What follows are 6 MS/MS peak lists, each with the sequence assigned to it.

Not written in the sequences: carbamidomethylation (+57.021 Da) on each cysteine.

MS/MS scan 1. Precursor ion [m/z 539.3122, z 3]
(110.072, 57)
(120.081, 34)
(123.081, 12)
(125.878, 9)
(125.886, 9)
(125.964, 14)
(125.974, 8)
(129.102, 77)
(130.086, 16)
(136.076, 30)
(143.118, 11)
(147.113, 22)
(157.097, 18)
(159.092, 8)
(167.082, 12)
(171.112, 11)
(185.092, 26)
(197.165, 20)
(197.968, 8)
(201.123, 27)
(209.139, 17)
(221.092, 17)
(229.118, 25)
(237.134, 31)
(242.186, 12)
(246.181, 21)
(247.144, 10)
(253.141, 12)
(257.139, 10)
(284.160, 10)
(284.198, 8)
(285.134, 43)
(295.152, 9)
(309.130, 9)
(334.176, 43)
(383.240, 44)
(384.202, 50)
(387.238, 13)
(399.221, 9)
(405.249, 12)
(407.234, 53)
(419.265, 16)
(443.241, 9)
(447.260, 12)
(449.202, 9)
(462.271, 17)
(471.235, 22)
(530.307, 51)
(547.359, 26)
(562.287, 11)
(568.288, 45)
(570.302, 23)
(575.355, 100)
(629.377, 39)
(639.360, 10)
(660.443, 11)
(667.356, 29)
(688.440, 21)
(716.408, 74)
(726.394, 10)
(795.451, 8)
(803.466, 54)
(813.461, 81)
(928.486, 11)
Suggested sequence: KLYGLLDPSVFHVK 0.99
Peak identities:
(110.072, 57) <imm. H>
(120.081, 34) <imm. F>
(123.081, 12) <none>
(125.878, 9) <none>
(125.886, 9) <none>
(125.964, 14) <none>
(125.974, 8) <none>
(129.102, 77) <y1-H2O>
(130.086, 16) <y1-NH3>
(136.076, 30) <imm. Y>
(143.118, 11) <internal GL-CO>
(147.113, 22) <y1>
(157.097, 18) <internal PS-CO>
(159.092, 8) <none>
(167.082, 12) <internal PS-H2O>
(171.112, 11) <internal GL>
(185.092, 26) <internal PS>
(197.165, 20) <none>
(197.968, 8) <none>
(201.123, 27) <internal LD-CO>
(209.139, 17) <internal HV-CO>
(221.092, 17) <internal YG>
(229.118, 25) <internal LD>
(237.134, 31) <internal HV>
(242.186, 12) <b2>
(246.181, 21) <y2>
(247.144, 10) <internal VF>
(253.141, 12) <none>
(257.139, 10) <internal FH-CO>
(284.160, 10) <internal PSV>
(284.198, 8) <internal GLL>
(285.134, 43) <internal FH>
(295.152, 9) <none>
(309.130, 9) <none>
(334.176, 43) <internal LYG>
(383.240, 44) <y3>
(384.202, 50) <internal VFH>
(387.238, 13) <b3-H2O>
(399.221, 9) <internal GLLD>
(405.249, 12) <b3>
(407.234, 53) <y7^2>
(419.265, 16) <none>
(443.241, 9) <none>
(447.260, 12) <internal LYGL>
(449.202, 9) <none>
(462.271, 17) <b4>
(471.235, 22) <internal SVFH>
(530.307, 51) <y4>
(547.359, 26) <a5>
(562.287, 11) <none>
(568.288, 45) <internal PSVFH>
(570.302, 23) <none>
(575.355, 100) <b5>
(629.377, 39) <y5>
(639.360, 10) <none>
(660.443, 11) <a6>
(667.356, 29) <internal PSVFHV>
(688.440, 21) <b6>
(716.408, 74) <y6>
(726.394, 10) <none>
(795.451, 8) <y7-H2O>
(803.466, 54) <b7>
(813.461, 81) <y7>
(928.486, 11) <y8>

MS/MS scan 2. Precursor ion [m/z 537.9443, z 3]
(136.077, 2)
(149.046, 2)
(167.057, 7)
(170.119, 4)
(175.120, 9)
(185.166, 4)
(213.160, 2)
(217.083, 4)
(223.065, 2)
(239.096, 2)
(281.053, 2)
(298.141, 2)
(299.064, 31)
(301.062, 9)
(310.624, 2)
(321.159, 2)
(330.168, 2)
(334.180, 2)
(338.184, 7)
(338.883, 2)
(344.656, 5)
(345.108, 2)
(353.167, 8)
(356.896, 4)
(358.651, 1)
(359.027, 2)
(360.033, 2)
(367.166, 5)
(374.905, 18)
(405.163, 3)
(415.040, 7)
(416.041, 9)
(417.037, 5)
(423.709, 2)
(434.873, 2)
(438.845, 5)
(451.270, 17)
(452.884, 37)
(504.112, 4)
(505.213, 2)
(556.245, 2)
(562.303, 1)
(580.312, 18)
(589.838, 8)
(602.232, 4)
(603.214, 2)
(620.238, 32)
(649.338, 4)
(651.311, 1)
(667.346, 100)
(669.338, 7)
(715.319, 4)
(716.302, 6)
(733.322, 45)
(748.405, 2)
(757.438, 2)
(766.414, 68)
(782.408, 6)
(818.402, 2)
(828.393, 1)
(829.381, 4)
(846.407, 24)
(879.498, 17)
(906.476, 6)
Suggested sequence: M[+15.9949]KDNDLLVSELYR 0.99
Peak identities:
(136.077, 2) <imm. Y>
(149.046, 2) <none>
(167.057, 7) <none>
(170.119, 4) <none>
(175.120, 9) <y1>
(185.166, 4) <internal LV-CO>
(213.160, 2) <internal LV>
(217.083, 4) <internal SE>
(223.065, 2) <none>
(239.096, 2) <none>
(281.053, 2) <none>
(298.141, 2) <none>
(299.064, 31) <none>
(301.062, 9) <none>
(310.624, 2) <b5^2>
(321.159, 2) <y2-NH3>
(330.168, 2) <internal SEL>
(334.180, 2) <y5^2>
(338.184, 7) <y2>
(338.883, 2) <none>
(344.656, 5) <none>
(345.108, 2) <internal DND>
(353.167, 8) <none>
(356.896, 4) <none>
(358.651, 1) <b6-NH3^2>
(359.027, 2) <none>
(360.033, 2) <none>
(367.166, 5) <b6^2>
(374.905, 18) <none>
(405.163, 3) <none>
(415.040, 7) <none>
(416.041, 9) <none>
(417.037, 5) <none>
(423.709, 2) <b7^2>
(434.873, 2) <none>
(438.845, 5) <none>
(451.270, 17) <y3>
(452.884, 37) <none>
(504.112, 4) <none>
(505.213, 2) <b4>
(556.245, 2) <none>
(562.303, 1) <y4-H2O>
(580.312, 18) <y4>
(589.838, 8) <none>
(602.232, 4) <b5-H2O>
(603.214, 2) <b5-NH3>
(620.238, 32) <b5>
(649.338, 4) <y5-H2O>
(651.311, 1) <none>
(667.346, 100) <y5>
(669.338, 7) <none>
(715.319, 4) <b6-H2O>
(716.302, 6) <b6-NH3>
(733.322, 45) <b6>
(748.405, 2) <y6-H2O>
(757.438, 2) <none>
(766.414, 68) <y6>
(782.408, 6) <b7-CH4SO>
(818.402, 2) <none>
(828.393, 1) <b7-H2O>
(829.381, 4) <b7-NH3>
(846.407, 24) <b7>
(879.498, 17) <y7>
(906.476, 6) <none>

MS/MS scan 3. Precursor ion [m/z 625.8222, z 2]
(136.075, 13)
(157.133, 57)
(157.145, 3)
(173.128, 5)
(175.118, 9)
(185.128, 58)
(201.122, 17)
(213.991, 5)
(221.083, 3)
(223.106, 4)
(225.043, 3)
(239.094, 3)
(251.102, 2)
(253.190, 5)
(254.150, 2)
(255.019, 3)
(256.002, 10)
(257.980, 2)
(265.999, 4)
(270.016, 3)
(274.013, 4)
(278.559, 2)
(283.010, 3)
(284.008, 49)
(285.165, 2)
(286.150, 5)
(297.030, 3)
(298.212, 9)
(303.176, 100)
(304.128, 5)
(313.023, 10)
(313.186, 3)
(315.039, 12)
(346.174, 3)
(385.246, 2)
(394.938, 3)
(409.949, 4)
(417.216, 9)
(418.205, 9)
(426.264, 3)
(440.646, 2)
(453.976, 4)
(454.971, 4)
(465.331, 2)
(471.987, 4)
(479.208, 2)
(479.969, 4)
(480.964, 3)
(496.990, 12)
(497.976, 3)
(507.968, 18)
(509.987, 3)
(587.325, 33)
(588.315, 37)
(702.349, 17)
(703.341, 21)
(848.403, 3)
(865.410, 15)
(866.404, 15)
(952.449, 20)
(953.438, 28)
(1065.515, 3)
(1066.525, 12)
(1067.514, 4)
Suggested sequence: ALLSYDGLN[+0.9840]QR 0.99
Peak identities:
(136.075, 13) <imm. Y>
(157.133, 57) <a2>
(157.145, 3) <none>
(173.128, 5) <internal LS-CO>
(175.118, 9) <y1>
(185.128, 58) <b2>
(201.122, 17) <internal LS>
(213.991, 5) <none>
(221.083, 3) <none>
(223.106, 4) <internal SY-CO>
(225.043, 3) <none>
(239.094, 3) <none>
(251.102, 2) <internal SY>
(253.190, 5) <none>
(254.150, 2) <none>
(255.019, 3) <none>
(256.002, 10) <none>
(257.980, 2) <none>
(265.999, 4) <none>
(270.016, 3) <none>
(274.013, 4) <none>
(278.559, 2) <none>
(283.010, 3) <none>
(284.008, 49) <none>
(285.165, 2) <y2-H2O>
(286.150, 5) <y2-NH3>
(297.030, 3) <none>
(298.212, 9) <b3>
(303.176, 100) <y2>
(304.128, 5) <none>
(313.023, 10) <none>
(313.186, 3) <none>
(315.039, 12) <none>
(346.174, 3) <none>
(385.246, 2) <b4>
(394.938, 3) <none>
(409.949, 4) <none>
(417.216, 9) <none>
(418.205, 9) <y3>
(426.264, 3) <none>
(440.646, 2) <none>
(453.976, 4) <none>
(454.971, 4) <none>
(465.331, 2) <none>
(471.987, 4) <none>
(479.208, 2) <none>
(479.969, 4) <none>
(480.964, 3) <none>
(496.990, 12) <none>
(497.976, 3) <none>
(507.968, 18) <none>
(509.987, 3) <none>
(587.325, 33) <none>
(588.315, 37) <y5>
(702.349, 17) <b7-H2O>
(703.341, 21) <y6>
(848.403, 3) <y7-H2O>
(865.410, 15) <none>
(866.404, 15) <y7>
(952.449, 20) <none>
(953.438, 28) <y8>
(1065.515, 3) <none>
(1066.525, 12) <y9>
(1067.514, 4) <none>

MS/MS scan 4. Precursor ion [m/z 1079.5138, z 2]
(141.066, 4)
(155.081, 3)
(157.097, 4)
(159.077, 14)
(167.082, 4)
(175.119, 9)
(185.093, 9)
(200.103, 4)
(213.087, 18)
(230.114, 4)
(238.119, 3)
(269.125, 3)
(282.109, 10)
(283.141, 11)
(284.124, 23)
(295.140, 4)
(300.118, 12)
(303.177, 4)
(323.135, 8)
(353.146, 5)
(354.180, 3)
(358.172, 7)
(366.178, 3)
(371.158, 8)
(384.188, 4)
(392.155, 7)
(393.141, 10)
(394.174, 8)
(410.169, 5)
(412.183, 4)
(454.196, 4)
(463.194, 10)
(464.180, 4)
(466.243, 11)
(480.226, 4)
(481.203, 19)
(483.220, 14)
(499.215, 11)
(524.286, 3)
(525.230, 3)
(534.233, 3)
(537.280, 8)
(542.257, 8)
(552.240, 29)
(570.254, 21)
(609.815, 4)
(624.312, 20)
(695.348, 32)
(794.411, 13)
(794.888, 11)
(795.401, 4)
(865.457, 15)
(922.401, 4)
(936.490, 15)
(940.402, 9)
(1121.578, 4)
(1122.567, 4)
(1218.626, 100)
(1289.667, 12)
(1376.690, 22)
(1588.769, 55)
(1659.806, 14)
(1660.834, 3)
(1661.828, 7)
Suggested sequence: SPN[+0.9840]AGAAPDSAPGQAAVASAYQR 0.99
Peak identities:
(141.066, 4) <internal SA-H2O>
(155.081, 3) <internal PG>
(157.097, 4) <a2>
(159.077, 14) <internal SA>
(167.082, 4) <b2-H2O>
(175.119, 9) <y1>
(185.093, 9) <b2>
(200.103, 4) <internal QA>
(213.087, 18) <internal PN[+0.9840]>
(230.114, 4) <internal ASA>
(238.119, 3) <none>
(269.125, 3) <none>
(282.109, 10) <b3-H2O>
(283.141, 11) <internal PGQ>
(284.124, 23) <internal PN[+0.9840]A>
(295.140, 4) <none>
(300.118, 12) <b3>
(303.177, 4) <y2>
(323.135, 8) <none>
(353.146, 5) <b4-H2O>
(354.180, 3) <internal APGQ>
(358.172, 7) <none>
(366.178, 3) <none>
(371.158, 8) <b4>
(384.188, 4) <none>
(392.155, 7) <none>
(393.141, 10) <none>
(394.174, 8) <none>
(410.169, 5) <b5-H2O>
(412.183, 4) <internal PN[+0.9840]AGA>
(454.196, 4) <none>
(463.194, 10) <none>
(464.180, 4) <none>
(466.243, 11) <y3>
(480.226, 4) <none>
(481.203, 19) <b6-H2O>
(483.220, 14) <internal PN[+0.9840]AGAA>
(499.215, 11) <b6>
(524.286, 3) <internal PGQAAV>
(525.230, 3) <internal PDSAPG>
(534.233, 3) <none>
(537.280, 8) <y4>
(542.257, 8) <a7>
(552.240, 29) <b7-H2O>
(570.254, 21) <b7>
(609.815, 4) <y12^2>
(624.312, 20) <y5>
(695.348, 32) <y6>
(794.411, 13) <y7>
(794.888, 11) <y16^2>
(795.401, 4) <none>
(865.457, 15) <y8>
(922.401, 4) <b11-H2O>
(936.490, 15) <y9>
(940.402, 9) <b11>
(1121.578, 4) <y11>
(1122.567, 4) <none>
(1218.626, 100) <y12>
(1289.667, 12) <y13>
(1376.690, 22) <y14>
(1588.769, 55) <y16>
(1659.806, 14) <y17>
(1660.834, 3) <none>
(1661.828, 7) <none>

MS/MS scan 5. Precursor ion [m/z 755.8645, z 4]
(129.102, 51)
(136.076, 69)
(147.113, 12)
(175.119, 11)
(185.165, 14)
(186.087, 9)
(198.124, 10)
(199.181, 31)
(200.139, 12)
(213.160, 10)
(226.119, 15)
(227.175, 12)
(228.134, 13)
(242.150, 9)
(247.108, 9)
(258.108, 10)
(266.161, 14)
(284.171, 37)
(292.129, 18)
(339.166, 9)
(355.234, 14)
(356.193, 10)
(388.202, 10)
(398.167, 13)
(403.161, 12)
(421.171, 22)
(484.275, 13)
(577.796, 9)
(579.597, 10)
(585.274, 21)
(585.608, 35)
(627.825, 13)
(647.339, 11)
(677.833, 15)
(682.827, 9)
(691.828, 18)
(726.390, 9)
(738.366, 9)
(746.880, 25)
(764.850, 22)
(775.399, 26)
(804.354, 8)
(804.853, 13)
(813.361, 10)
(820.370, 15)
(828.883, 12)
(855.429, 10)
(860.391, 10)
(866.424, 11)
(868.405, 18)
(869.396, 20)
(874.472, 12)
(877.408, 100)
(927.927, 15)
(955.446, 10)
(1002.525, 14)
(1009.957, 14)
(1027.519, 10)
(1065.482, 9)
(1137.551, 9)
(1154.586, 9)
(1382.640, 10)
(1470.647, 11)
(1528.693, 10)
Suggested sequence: ILQEYQVQYTPQGDSDNGKENQTVHK with an M+1 precursor 0.90
Peak identities:
(129.102, 51) <y1-H2O>
(136.076, 69) <imm. Y>
(147.113, 12) <y1>
(175.119, 11) <none>
(185.165, 14) <none>
(186.087, 9) <internal QG>
(198.124, 10) <internal PQ-CO>
(199.181, 31) <a2>
(200.139, 12) <internal QV-CO>
(213.160, 10) <none>
(226.119, 15) <internal PQ>
(227.175, 12) <b2>
(228.134, 13) <internal QV>
(242.150, 9) <internal LQ>
(247.108, 9) <none>
(258.108, 10) <internal QE>
(266.161, 14) <y2-H2O>
(284.171, 37) <y2>
(292.129, 18) <internal YQ>
(339.166, 9) <none>
(355.234, 14) <b3>
(356.193, 10) <internal QVQ>
(388.202, 10) <none>
(398.167, 13) <internal PQGD>
(403.161, 12) <internal QEY-H2O>
(421.171, 22) <internal QEY>
(484.275, 13) <b4>
(577.796, 9) <y10^2>
(579.597, 10) <none>
(585.274, 21) <y16^3>
(585.608, 35) <y16^3 iso1>
(627.825, 13) <none>
(647.339, 11) <b5>
(677.833, 15) <none>
(682.827, 9) <none>
(691.828, 18) <none>
(726.390, 9) <y6>
(738.366, 9) <none>
(746.880, 25) <none>
(764.850, 22) <y14^2>
(775.399, 26) <b6>
(804.354, 8) <none>
(804.853, 13) <none>
(813.361, 10) <none>
(820.370, 15) <y15-NH3^2>
(828.883, 12) <y15^2>
(855.429, 10) <y7>
(860.391, 10) <none>
(866.424, 11) <none>
(868.405, 18) <y16-H2O^2>
(869.396, 20) <none>
(874.472, 12) <b7>
(877.408, 100) <y16^2>
(927.927, 15) <y17^2>
(955.446, 10) <none>
(1002.525, 14) <b8>
(1009.957, 14) <none>
(1027.519, 10) <none>
(1065.482, 9) <none>
(1137.551, 9) <y10-NH3>
(1154.586, 9) <y10>
(1382.640, 10) <none>
(1470.647, 11) <none>
(1528.693, 10) <y14>

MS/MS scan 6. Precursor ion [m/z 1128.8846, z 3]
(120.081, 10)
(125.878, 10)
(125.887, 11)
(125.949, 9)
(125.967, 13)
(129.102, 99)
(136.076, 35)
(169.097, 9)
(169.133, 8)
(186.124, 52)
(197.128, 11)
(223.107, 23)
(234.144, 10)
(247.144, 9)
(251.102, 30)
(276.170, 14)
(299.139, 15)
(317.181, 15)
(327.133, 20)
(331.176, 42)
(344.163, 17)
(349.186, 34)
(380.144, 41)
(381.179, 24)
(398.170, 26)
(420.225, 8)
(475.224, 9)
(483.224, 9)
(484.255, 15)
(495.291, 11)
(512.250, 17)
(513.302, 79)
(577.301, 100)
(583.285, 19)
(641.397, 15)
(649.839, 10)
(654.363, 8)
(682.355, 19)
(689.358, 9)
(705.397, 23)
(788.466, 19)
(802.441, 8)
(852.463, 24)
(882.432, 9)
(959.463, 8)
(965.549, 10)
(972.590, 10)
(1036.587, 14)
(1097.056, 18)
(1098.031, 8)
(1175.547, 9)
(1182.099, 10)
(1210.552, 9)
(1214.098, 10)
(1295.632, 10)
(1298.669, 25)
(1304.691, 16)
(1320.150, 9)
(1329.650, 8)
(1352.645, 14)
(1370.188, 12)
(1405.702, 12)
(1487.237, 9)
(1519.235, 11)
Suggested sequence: GKYYAVNYPLRDGIDDESYEAIFKPVM[+15.9949]SK 0.90
Peak identities:
(120.081, 10) <imm. F>
(125.878, 10) <none>
(125.887, 11) <none>
(125.949, 9) <none>
(125.967, 13) <none>
(129.102, 99) <y1-H2O>
(136.076, 35) <imm. Y>
(169.097, 9) <b2-NH3>
(169.133, 8) <none>
(186.124, 52) <b2>
(197.128, 11) <none>
(223.107, 23) <none>
(234.144, 10) <y2>
(247.144, 9) <none>
(251.102, 30) <none>
(276.170, 14) <none>
(299.139, 15) <none>
(317.181, 15) <y3-CH4SO>
(327.133, 20) <none>
(331.176, 42) <b3-H2O>
(344.163, 17) <internal PVM[+15.9949]>
(349.186, 34) <b3>
(380.144, 41) <internal ESY>
(381.179, 24) <y3>
(398.170, 26) <internal YYA>
(420.225, 8) <none>
(475.224, 9) <none>
(483.224, 9) <none>
(484.255, 15) <a4>
(495.291, 11) <none>
(512.250, 17) <b4>
(513.302, 79) <y5-CH4SO>
(577.301, 100) <y5>
(583.285, 19) <b5>
(641.397, 15) <y6-CH4SO>
(649.839, 10) <none>
(654.363, 8) <a6>
(682.355, 19) <b6>
(689.358, 9) <none>
(705.397, 23) <y6>
(788.466, 19) <y7-CH4SO>
(802.441, 8) <none>
(852.463, 24) <y7>
(882.432, 9) <none>
(959.463, 8) <b8>
(965.549, 10) <y8>
(972.590, 10) <y9-CH4SO>
(1036.587, 14) <y9>
(1097.056, 18) <none>
(1098.031, 8) <none>
(1175.547, 9) <none>
(1182.099, 10) <none>
(1210.552, 9) <b21^2>
(1214.098, 10) <none>
(1295.632, 10) <none>
(1298.669, 25) <none>
(1304.691, 16) <none>
(1320.150, 9) <none>
(1329.650, 8) <none>
(1352.645, 14) <none>
(1370.188, 12) <none>
(1405.702, 12) <none>
(1487.237, 9) <none>
(1519.235, 11) <none>

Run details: organism=Homo sapiens. Enzyme: trypsin. Ions fragmented via HCD.